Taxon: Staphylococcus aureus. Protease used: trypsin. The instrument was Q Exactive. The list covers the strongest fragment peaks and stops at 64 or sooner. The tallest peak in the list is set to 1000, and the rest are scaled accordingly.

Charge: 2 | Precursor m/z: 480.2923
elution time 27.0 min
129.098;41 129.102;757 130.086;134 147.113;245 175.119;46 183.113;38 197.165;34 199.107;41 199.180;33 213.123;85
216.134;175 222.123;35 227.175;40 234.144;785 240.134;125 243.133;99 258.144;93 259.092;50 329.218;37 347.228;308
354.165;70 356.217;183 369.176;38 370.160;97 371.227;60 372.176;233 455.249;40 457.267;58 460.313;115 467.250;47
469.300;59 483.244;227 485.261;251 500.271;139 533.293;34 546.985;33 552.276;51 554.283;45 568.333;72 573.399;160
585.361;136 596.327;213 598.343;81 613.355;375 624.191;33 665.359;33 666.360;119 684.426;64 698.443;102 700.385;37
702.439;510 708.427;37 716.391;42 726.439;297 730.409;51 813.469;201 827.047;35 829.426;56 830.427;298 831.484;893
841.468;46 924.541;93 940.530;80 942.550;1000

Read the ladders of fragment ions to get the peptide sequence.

The 2+ precursor ion, m/z 480.2923, has neutral mass 958.570 Da.

Series: y; read from: C-terminus; start: water plus a proton (19.018):
y1 147.113: +128.095 = K
y2 234.144: +87.031 = S
y3 347.228: +113.084 = L/I
y4 460.313: +113.085 = L/I
y5 573.399: +113.086 = L/I
y6 702.439: +129.040 = E
y7 831.484: +129.045 = E
The whole peptide (MH+) lies 128.09 above the last y ion, matching K

b fragments, read from the N-terminus, starting with one proton (1.007):
b2 258.144: +257.137 = perhaps E + K, or R + T (order unknown)
b4 500.271: +242.127 = perhaps E + L/I, or K + N (order unknown)
b5 613.355: +113.084 = L/I
b6 726.439: +113.084 = L/I
b7 813.469: +87.030 = S
Subtracting water and the last b ion from MH+: 128.10 = K

The match is the peptide KEELLISK. Its calculated mass is 958.570 Da. The masses do not tell L from I, so that choice is not read from the ladders.

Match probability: 0.99
Explained peaks: 831.48 is y7, 234.14 is y2, 129.10 is y1-H2O, 702.44 is y6, 613.36 is b5, 347.23 is y3, 726.44 is b6, 485.26 is int. EELL, 147.11 is y1, 372.18 is int. EEL, 483.24 is b4-NH3, 596.33 is b5-NH3, 813.47 is b7, 356.22 is int. ELL, 216.13 is y2-H2O, 573.40 is y5, 500.27 is b4, 585.36 is a5, 130.09 is y1-NH3, 240.13 is b2-H2O, 460.31 is y4, 698.44 is a6, 243.13 is int. EL, 370.16 is b3-NH3, 258.14 is b2, 354.17 is int. EEL-H2O, 684.43 is y6-H2O, 469.30 is int. ELLI, 259.09 is int. EE, 227.18 is int. LL, 369.18 is b3-H2O, 329.22 is y3-H2O, 708.43 is b6-H2O, 199.18 is int. LL-CO